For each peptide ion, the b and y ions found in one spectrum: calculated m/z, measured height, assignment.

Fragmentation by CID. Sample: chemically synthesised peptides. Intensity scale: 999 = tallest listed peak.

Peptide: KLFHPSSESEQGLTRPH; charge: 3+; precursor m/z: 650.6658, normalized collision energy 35
* 195.131:5 = b3 2+
* 205.119:1 = y3 2+
* 242.186:16 = b2
* 253.130:124 = y2
* 255.643:11 = y4 2+
* 312.185:28 = y5 2+
* 312.187:28 = b5 2+
* 340.696:28 = y6 2+
* 389.255:41 = b3
* 399.219:9 = b7 2+
* 404.725:73 = y7 2+
* 409.231:99 = y3
* 463.740:64 = b8 2+
* 469.246:25 = y8 2+
* 507.256:73 = b9 2+
* 510.278:555 = y4
* 512.762:109 = y9 2+
* 526.314:521 = b4
* 571.777:181 = b10 2+
* 577.283:18 = y10 2+
* 620.799:43 = y11 2+
* 623.362:257 = y5
* 623.366:257 = b5
* 635.807:382 = b11 2+
* 664.315:196 = y12 2+
* 664.318:196 = b12 2+
* 680.384:872 = y6
* 710.398:36 = b6
* 712.842:999 = y13 2+
* 720.859:254 = b13 2+
* 771.383:146 = b14 2+
* 781.371:235 = y14 2+
* 797.430:37 = b7
* 808.442:232 = y7
* 849.434:758 = b15 2+
* 854.906:440 = y15 2+
* 897.960:174 = b16 2+
* 911.448:394 = y16 2+
* 926.473:114 = b8
* 937.485:34 = y8
* 1013.505:66 = b9
* 1024.517:36 = y9
* 1142.548:159 = b10
* 1153.560:4 = y10
* 1240.592:6 = y11
* 1270.606:20 = b11
* 1327.624:36 = y12
* 1327.628:36 = b12
* 1424.676:20 = y13
* 1440.712:4 = b13
* 1541.759:4 = b14
* 1561.735:1 = y14

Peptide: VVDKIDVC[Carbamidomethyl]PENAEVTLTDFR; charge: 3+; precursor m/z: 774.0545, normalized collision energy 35
* 278.179:2 = b5 2+
* 314.171:18 = b3
* 322.187:341 = y2
* 326.177:8 = y5 2+
* 376.701:22 = y6 2+
* 385.226:10 = b7 2+
* 426.235:19 = y7 2+
* 437.214:173 = y3
* 442.266:40 = b4
* 465.242:41 = b8 2+
* 526.275:25 = y9 2+
* 538.262:504 = y4
* 555.350:134 = b5
* 578.289:44 = b10 2+
* 583.296:36 = y10 2+
* 635.311:79 = b11 2+
* 647.817:6 = y11 2+
* 651.346:381 = y5
* 670.829:579 = b12 2+
* 696.344:599 = y12 2+
* 735.351:309 = b13 2+
* 752.394:999 = y6
* 769.445:1 = b7
* 784.885:91 = b14 2+
* 835.409:251 = b15 2+
* 851.462:522 = y7
* 883.407:334 = y15 2+
* 891.951:350 = b16 2+
* 929.476:515 = b8
* 939.949:37 = y16 2+
* 942.475:290 = b17 2+
* 980.505:373 = y8
* 999.988:211 = b18 2+
* 1003.996:10 = y17 2+
* 1026.529:4 = b9
* 1051.542:132 = y9
* 1061.510:176 = y18 2+
* 1073.522:76 = b19 2+
* 1155.571:59 = b10
* 1165.585:89 = y10
* 1269.614:25 = b11
* 1294.627:14 = y11
* 1340.651:34 = b12
* 1391.680:37 = y12
* 1469.694:19 = b13
* 1551.711:3 = y13
* 1568.762:9 = b14
* 1669.810:1 = b15

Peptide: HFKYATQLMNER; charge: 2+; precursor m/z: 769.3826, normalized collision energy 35
* 285.135:464 = b2
* 304.162:16 = y2
* 413.230:69 = b3
* 418.204:70 = y3
* 495.264:21 = b8 2+
* 549.245:131 = y4
* 560.784:12 = b9 2+
* 563.271:18 = y9 2+
* 576.293:54 = b4
* 627.319:301 = y10 2+
* 647.330:112 = b5
* 662.329:161 = y5
* 682.327:32 = b11 2+
* 700.853:618 = y11 2+
* 748.378:80 = b6
* 790.388:115 = y6
* 876.436:60 = b7
* 891.435:234 = y7
* 962.472:486 = y8
* 989.520:72 = b8
* 1120.561:73 = b9
* 1125.536:963 = y9
* 1234.604:35 = b10
* 1253.631:999 = y10
* 1363.646:84 = b11
* 1400.699:80 = y11

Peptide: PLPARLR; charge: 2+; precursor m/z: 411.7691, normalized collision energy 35
* 175.119:112 = y1
* 211.144:114 = b2
* 258.174:19 = y4 2+
* 268.171:4 = b5 2+
* 288.203:34 = y2
* 306.701:999 = y5 2+
* 308.197:27 = b3
* 324.713:11 = b6 2+
* 363.243:98 = y6 2+
* 379.234:38 = b4
* 444.304:15 = y3
* 515.341:27 = y4
* 535.335:40 = b5
* 612.394:559 = y5
* 648.419:88 = b6
* 725.478:17 = y6

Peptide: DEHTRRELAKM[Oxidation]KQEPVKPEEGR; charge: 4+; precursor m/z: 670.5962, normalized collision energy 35
* 213.766:1 = b5 3+
* 232.140:200 = y2
* 239.129:2 = y6 3+
* 242.095:1 = b4 2+
* 245.077:3 = b2
* 245.616:1 = y4 2+
* 272.152:1 = y7 3+
* 294.143:57 = y5 2+
* 304.503:2 = y8 3+
* 346.509:1 = b8 3+
* 347.517:2 = y9 3+
* 358.190:92 = y6 2+
* 361.183:98 = y3
* 370.188:1 = b9 3+
* 382.136:5 = b3
* 390.203:5 = y10 3+
* 398.196:19 = b6 2+
* 407.725:9 = y7 2+
* 412.886:4 = b10 3+
* 432.902:4 = y11 3+
* 456.251:324 = y8 2+
* 461.898:1 = b11 3+
* 462.718:74 = b7 2+
* 481.914:6 = y12 3+
* 483.183:26 = b4
* 490.226:39 = y4
* 520.772:21 = y9 2+
* 524.612:19 = y13 3+
* 547.283:54 = b13 3+
* 548.291:26 = y14 3+
* 554.778:23 = b9 2+
* 584.801:86 = y10 2+
* 585.986:20 = y15 3+
* 587.278:999 = y5
* 590.297:320 = b14 3+
* 618.826:61 = b10 2+
* 629.000:75 = y16 3+
* 639.284:75 = b5
* 648.849:54 = y11 2+
* 715.373:196 = y6
* 722.367:25 = y12 2+
* 733.067:5 = y18 3+
* 766.750:20 = y19 3+
* 786.414:18 = y13 2+
* 795.386:334 = b6
* 814.442:76 = y7
* 820.420:91 = b13 2+
* 821.933:31 = y14 2+
* 855.450:19 = y21 3+
* 878.475:46 = y15 2+
* 884.942:389 = b14 2+
* 911.495:261 = y8
* 933.468:6 = b15 2+
* 942.996:39 = y16 2+
* 1037.512:1 = b8
* 1040.537:32 = y9
* 1095.576:1 = b18 2+
* 1108.549:6 = b9
* 1149.621:1 = y19 2+
* 1168.596:8 = y10
* 1218.150:1 = y20 2+
* 1296.691:1 = y11

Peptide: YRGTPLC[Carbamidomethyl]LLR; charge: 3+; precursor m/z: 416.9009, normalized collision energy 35
* 160.589:1 = b2 2+
* 175.119:39 = y1
* 189.100:2 = b3 2+
* 201.147:25 = y3 2+
* 239.624:12 = b4 2+
* 281.163:335 = y4 2+
* 288.150:582 = b5 2+
* 288.203:582 = y2
* 320.172:6 = b2
* 337.705:6 = y5 2+
* 344.692:853 = b6 2+
* 377.193:4 = b3
* 386.231:150 = y6 2+
* 401.287:639 = y3
* 424.708:255 = b7 2+
* 465.266:3 = y8 2+
* 478.241:99 = b4
* 481.250:138 = b8 2+
* 537.792:61 = b9 2+
* 543.316:2 = y9 2+
* 561.318:999 = y4
* 575.294:6 = b5
* 674.402:28 = y5
* 688.378:166 = b6
* 771.455:7 = y6
* 848.408:16 = b7
* 961.492:4 = b8

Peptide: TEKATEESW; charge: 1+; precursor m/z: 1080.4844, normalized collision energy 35
* 359.193:65 = b3
* 421.172:21 = y3
* 430.230:328 = b4
* 531.277:174 = b5
* 550.214:11 = y4
* 651.262:51 = y5
* 660.320:515 = b6
* 722.299:75 = y6
* 789.362:939 = b7
* 850.394:939 = y7
* 876.395:999 = b8
* 979.437:18 = y8

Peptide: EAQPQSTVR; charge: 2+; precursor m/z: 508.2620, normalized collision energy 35
* 175.119:185 = y1
* 201.087:42 = b2
* 231.637:13 = y4 2+
* 274.187:145 = y2
* 295.666:21 = y5 2+
* 329.146:257 = b3
* 344.193:999 = y6 2+
* 375.235:294 = y3
* 408.222:381 = y7 2+
* 426.198:101 = b4
* 443.741:28 = y8 2+
* 462.267:308 = y4